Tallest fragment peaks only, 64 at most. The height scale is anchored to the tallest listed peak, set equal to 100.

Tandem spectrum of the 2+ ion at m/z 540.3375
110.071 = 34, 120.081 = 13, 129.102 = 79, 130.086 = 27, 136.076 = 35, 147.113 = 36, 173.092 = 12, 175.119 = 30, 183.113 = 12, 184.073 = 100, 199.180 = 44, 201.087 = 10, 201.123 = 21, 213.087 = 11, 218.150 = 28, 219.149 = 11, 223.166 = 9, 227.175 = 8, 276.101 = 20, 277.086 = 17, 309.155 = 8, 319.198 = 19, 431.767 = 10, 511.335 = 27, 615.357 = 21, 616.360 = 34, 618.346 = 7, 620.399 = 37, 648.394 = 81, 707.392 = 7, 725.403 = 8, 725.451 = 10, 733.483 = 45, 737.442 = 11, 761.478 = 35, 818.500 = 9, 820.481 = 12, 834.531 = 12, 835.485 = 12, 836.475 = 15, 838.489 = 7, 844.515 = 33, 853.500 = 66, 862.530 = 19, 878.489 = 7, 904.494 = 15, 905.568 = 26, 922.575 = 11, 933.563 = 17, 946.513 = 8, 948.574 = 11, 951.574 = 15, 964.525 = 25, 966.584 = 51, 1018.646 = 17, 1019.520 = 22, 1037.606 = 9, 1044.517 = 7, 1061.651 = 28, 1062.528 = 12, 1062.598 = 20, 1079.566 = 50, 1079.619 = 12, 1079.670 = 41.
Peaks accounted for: {"147.113": "y1 +K", "218.150": "y2 +A", "319.198": "y3 +T", "853.500": "y7", "966.584": "y8 +I", "227.175": "b2 +II", "511.335": "b4 +QR", "648.394": "b5 +H", "761.478": "b6 +L", "862.530": "b7 +T", "431.767": "b7++", "933.563": "b8 +A", "129.102": "y1-H2O", "130.086": "y1-NH3", "201.123": "y2-NH3", "835.485": "y7-H2O", "836.475": "y7-NH3", "948.574": "y8-H2O", "844.515": "b7-H2O", "199.180": "a2", "620.399": "a5", "733.483": "a6", "834.531": "a7", "905.568": "a8", "1079.670": "p", "173.092": "internal TA", "110.071": "imm H"}
Match: IIQRHLTAK
Confidence: 99%
Mods: none
Elemental formula: C48H86N16O12
Precursor error: -0.6 ppm
Bond coverage: 7 of 8
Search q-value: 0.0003
Residues the ladder does not order: Q3-R4

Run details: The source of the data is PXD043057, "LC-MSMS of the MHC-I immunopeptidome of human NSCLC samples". Sample origin: Homo sapiens. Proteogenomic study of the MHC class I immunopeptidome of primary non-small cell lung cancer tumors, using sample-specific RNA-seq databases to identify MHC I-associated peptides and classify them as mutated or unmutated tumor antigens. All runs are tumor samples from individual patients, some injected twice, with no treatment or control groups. Sample conditions: material: lung tumor tissue; clinical group: non-small cell lung carcinoma; extract: MHC class I immunoprecipitation (W6/32), eluted peptides. The peptides were not produced by a protease digestion step. Measured on orbitrap.